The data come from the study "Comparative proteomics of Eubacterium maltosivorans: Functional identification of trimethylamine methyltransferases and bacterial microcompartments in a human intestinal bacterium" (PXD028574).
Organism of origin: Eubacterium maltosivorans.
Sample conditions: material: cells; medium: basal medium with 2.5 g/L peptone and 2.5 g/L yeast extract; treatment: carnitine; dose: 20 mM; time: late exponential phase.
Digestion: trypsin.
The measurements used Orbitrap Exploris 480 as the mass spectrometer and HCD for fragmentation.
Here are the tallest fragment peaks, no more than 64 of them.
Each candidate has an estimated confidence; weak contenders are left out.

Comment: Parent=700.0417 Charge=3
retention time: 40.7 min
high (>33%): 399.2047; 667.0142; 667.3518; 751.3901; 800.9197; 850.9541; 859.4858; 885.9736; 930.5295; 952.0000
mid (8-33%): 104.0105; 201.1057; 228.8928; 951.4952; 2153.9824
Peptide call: VPMAVVEDVEVAKEAAEAIK (prob. 0.90)
Modified residues: none
Formula: C92H156N22O31S
Error: +0.2 ppm
Intensity explained: 77%
Backbone bonds with an ion: 8 of 19
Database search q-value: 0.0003
Protein: Acetyl-CoA synthase subunit gamma (CPZ25_018695, A0A4V1GMH0)
Protein positions: 155-174
Organism: Eubacterium maltosivorans
Observed mass: 2097.103 Da
Order taken from the database: E7-V11, K13-K20
Interpreted peaks:
399.2047  b4
667.0142  y19+++
667.3518  y19+++ 13C
751.3901  y14++
800.9197  y15++
859.4858  y8
885.9736  y17++
930.5295  y9
951.4952  y18++
952.0000  y18++ 13C